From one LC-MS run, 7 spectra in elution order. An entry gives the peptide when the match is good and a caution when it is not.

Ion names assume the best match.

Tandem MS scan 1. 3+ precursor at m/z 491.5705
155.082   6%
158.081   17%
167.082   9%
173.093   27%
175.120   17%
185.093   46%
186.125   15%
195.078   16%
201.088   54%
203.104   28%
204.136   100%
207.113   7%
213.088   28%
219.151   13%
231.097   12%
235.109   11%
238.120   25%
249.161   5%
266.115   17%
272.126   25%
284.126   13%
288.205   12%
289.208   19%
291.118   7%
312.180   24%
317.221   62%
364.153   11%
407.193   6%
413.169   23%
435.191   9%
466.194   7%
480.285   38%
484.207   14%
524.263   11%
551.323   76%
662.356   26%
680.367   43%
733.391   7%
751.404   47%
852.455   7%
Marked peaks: none made
Ranking: unassigned

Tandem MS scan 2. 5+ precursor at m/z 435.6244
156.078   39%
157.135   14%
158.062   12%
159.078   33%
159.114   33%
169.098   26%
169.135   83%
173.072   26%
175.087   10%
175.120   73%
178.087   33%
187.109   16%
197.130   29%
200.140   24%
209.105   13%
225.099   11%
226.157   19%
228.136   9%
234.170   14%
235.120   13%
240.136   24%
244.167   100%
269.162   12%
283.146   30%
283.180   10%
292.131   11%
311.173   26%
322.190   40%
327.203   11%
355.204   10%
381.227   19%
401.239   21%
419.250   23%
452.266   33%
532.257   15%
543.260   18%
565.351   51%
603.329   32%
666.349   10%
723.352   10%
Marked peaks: y2 (244.167) | y3 (381.227) | y4 (452.266) | y5 (565.351) | y5++ (283.180) | b2 (187.109) | b4 (355.204) | y2-H2O (226.157) | b2-H2O (169.098) | b3-H2O (240.136) | a2 (159.114) | a4 (327.203) | int(PVN) (311.173) | int(LAH) (322.190)
Ranking:
#1 VSAPVNLYHSHDAW[Dioxidation]LAHPK	long shot

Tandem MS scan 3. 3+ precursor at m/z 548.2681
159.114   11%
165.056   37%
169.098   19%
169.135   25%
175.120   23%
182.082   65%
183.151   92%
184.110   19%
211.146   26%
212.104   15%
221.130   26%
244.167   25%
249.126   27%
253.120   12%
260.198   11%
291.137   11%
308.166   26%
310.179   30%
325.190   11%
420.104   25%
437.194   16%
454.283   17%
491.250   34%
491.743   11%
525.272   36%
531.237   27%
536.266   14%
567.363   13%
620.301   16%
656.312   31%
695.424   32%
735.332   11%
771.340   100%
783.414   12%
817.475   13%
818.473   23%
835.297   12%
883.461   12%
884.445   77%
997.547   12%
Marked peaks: y2 (260.198) | y4 (454.283) | y5 (567.363) | y7 (695.424) | b7 (835.297)
Ranking:
#1 NKPNDVNLGAIGHLK with an iron(III) ion in place of three protons (+52.911 Da); the site is not settled	toss-up

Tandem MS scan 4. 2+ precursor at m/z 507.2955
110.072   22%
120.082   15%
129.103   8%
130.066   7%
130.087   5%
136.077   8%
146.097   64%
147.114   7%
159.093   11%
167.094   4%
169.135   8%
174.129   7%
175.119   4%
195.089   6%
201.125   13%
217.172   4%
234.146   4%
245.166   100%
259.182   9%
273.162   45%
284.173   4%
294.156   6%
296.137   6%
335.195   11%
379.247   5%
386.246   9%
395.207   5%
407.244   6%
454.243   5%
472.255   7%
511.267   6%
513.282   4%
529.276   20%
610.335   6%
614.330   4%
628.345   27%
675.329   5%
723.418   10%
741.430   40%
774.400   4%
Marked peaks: y1 (147.114) | y2 (234.146) | y3 (335.195) | y4 (472.255) | y5 (529.276) | y6 (628.345) | y7 (741.430) | b2 (273.162) | b3 (386.246) | y1-H2O (129.103) | y1-NH3 (130.087) | y4-H2O (454.243) | y5-H2O (511.267) | y6-H2O (610.335) | y7-H2O (723.418) | a2 (245.166) | int(GH-CO) (167.094) | int(GH) (195.089) | int(VGH) (294.156) | int(GHT) (296.137) | int(VGHT) (395.207) | int(LVGH) (407.244) | imm H (110.072) | imm F (120.082)
Ranking:
#1 [Delta:H(2)C(2)]-VFLVGHTSK	very likely

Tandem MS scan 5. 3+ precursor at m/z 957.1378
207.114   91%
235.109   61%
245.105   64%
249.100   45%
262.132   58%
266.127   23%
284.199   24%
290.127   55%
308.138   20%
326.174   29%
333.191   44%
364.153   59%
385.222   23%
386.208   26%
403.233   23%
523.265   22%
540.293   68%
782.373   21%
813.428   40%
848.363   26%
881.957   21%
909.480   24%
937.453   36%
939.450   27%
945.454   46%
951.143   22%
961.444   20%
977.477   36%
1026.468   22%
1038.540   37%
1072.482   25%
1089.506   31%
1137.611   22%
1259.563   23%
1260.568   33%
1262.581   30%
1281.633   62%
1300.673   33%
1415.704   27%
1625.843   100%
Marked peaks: y3 (403.233) | y4 (540.293) | y8 (1038.540) | y9 (1137.611) | y10 (1300.673) | y11 (1415.704) | y13 (1625.843) | y13++ (813.428) | y14++ (881.957) | y21++ (1281.633) | b2 (308.138) | y3-H2O (385.222) | y3-NH3 (386.208) | y4-NH3 (523.265) | b2-H2O (290.127) | b7-H2O (848.363) | b8-H2O (961.444) | b9-H2O (1089.506) | precursor-H2O+++ (951.143) | int(QH) (266.127) | int(PLD) (326.174)
Ranking:
#1 [Acetyl]-QHSQDDIIQHPLDYVEQQIHQQK	long shot

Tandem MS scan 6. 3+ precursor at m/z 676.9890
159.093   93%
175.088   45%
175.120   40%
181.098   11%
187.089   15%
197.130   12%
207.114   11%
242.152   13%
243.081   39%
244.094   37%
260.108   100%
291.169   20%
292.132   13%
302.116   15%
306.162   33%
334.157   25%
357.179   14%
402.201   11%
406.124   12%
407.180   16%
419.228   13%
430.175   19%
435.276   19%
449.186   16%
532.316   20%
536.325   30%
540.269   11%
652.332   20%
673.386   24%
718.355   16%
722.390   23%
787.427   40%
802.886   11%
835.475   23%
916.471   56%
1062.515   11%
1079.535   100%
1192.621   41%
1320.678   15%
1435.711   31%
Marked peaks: y1 (175.120) | y3 (435.276) | y4 (536.325) | y5 (673.386) | y6 (787.427) | y7 (916.471) | y8 (1079.535) | y8++ (540.269) | y9 (1192.621) | y10 (1320.678) | y11 (1435.711) | y11++ (718.355) | b2 (260.108) | b3 (407.180) | y8-NH3 (1062.515) | y10-NH3++ (652.332) | y12-NH3++ (802.886) | b2-NH3 (243.081) | int(QL) (242.152) | int(DQ) (244.094) | int(WD) (302.116) | int(FW-CO) (306.162) | int(FW) (334.157) | int(DQL) (357.179) | int(WDQ) (430.175) | int(FWD) (449.186) | imm W (159.093)
Ranking:
#1 MQFWDQLYENHTFLR via the M+1 peak	near certain

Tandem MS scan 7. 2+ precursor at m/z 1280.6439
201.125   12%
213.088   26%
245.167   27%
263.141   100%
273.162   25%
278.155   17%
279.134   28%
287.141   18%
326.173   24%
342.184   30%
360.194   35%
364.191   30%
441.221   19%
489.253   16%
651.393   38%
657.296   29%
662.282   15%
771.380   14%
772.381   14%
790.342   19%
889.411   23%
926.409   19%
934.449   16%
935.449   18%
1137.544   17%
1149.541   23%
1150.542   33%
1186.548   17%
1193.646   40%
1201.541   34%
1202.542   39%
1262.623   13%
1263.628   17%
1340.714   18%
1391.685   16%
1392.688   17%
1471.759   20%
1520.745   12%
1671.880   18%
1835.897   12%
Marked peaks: none made
Ranking: unidentified

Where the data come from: The sample material stems from Bombyx mori. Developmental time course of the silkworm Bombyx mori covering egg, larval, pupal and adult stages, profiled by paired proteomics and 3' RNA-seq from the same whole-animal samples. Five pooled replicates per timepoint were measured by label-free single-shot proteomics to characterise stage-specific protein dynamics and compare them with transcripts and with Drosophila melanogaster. Experimental condition: material: whole animal; time: egg, freshly laid (white); stage: egg. Peptides were produced with trypsin as the protease. Fragmentation: HCD; instrument: Orbitrap Exploris 480.